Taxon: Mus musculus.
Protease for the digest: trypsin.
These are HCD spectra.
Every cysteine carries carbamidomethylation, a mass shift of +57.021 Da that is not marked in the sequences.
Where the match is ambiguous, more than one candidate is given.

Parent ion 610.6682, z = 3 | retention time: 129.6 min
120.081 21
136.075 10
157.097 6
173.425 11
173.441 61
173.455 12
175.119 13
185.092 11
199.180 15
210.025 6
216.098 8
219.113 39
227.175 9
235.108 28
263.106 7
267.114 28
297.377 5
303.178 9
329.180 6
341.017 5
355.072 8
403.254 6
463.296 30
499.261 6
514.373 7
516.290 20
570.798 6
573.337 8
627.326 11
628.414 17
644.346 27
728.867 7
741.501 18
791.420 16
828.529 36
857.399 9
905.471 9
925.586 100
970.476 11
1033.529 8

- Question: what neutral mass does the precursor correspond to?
  The calculation (m/z − 1.00728) × 3 returns 1828.983 Da.

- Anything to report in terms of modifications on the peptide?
  Nope.

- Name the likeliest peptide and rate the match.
  LLLSQLEQNFQNVQR (prob. 0.99)

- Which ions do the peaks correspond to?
  imm F (120.081) | y1 (175.119) | a2 (199.180) | b2 (227.175) | y2 (303.178) | int LSQ (329.180) | y4-NH3 (499.261) | y4 (516.290) | y5-NH3 (627.326) | y5 (644.346) | y6 (791.420) | y7 (905.471) | y8 (1033.529)

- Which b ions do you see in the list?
  b2.

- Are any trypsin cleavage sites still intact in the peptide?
  Zero.

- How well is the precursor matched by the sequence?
  That is an error of +1.8 ppm, since the calculated m/z is 610.6671.